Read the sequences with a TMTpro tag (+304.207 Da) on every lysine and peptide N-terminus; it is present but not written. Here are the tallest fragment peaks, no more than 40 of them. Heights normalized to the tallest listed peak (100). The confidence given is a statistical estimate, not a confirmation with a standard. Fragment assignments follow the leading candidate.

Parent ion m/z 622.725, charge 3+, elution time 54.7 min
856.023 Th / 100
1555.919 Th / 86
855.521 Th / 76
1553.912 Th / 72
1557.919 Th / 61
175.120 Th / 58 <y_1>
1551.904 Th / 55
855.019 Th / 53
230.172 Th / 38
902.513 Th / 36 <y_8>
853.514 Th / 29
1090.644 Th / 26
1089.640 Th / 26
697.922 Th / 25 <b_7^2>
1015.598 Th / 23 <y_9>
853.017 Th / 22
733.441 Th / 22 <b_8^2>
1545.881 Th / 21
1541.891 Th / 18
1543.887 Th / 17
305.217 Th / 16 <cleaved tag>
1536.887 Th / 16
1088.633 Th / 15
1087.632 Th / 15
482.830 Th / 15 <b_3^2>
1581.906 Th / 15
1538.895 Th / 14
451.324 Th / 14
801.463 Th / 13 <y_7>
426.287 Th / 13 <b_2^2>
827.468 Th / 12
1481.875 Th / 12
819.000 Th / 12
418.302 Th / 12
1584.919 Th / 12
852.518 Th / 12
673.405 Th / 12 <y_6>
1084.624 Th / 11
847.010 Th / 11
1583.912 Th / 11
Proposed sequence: NKITQSNAILR
Match probability: 99%
Calculated monoisotopic mass: 1865.1344 Da | Explained intensity: 21% | Cleavages seen: 7 of 10 | Source protein: Glutathione S-transferase Mu 5 (Gstm5, P48774) | Protein's organism: Mus musculus | Precursor neutral mass: 1865.153 Da | Order taken from the database: N1-K2, S6-N7

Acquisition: The sample material stems from Mus musculus. Proteolytic enzyme: trypsin. Fragment spectra were generated by HCD and measured on Orbitrap Exploris 480.